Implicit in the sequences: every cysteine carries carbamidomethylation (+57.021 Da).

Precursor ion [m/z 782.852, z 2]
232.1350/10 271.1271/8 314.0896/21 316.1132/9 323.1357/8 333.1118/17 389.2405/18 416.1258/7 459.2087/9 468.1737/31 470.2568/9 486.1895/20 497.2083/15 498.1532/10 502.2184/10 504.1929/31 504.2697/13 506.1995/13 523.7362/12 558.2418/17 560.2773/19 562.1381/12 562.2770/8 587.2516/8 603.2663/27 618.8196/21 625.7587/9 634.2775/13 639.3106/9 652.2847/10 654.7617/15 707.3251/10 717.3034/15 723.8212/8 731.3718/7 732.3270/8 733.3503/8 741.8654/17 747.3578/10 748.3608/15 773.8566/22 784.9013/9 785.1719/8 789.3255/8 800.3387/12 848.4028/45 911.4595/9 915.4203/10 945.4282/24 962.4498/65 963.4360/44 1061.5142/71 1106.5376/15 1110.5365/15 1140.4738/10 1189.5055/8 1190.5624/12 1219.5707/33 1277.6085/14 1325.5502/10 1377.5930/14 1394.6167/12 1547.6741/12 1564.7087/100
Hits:
  TADSEVNTDQDIEK, high
Monoisotopic mass: 1563.6900 Da | Matched intensity: 47% | Neutral mass: 1563.689 Da | Residues whose order the peaks leave open: A2-D3, D9-Q10, I12-K14
What each peak is:
y3: 389.2405
b5-H2O: 486.1895
b5: 504.1929
y4: 504.2697
b6: 603.2663
y11^2: 639.3106
b7: 717.3034
y13-NH3^2: 723.8212
y13^2: 732.3270
y6: 747.3578
precursor-H2O^2: 773.8566
b8-H2O: 800.3387
y7: 848.4028
y8-NH3: 945.4282
y8: 962.4498
y9: 1061.5142
y10: 1190.5624
y11: 1277.6085
precursor: 1564.7087

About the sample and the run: The material is from Homo sapiens. Proteins were digested with trypsin. The experiment used timsTOF Pro as its mass spectrometer. The software merged each recognised isotope cluster into one peak at charge 1.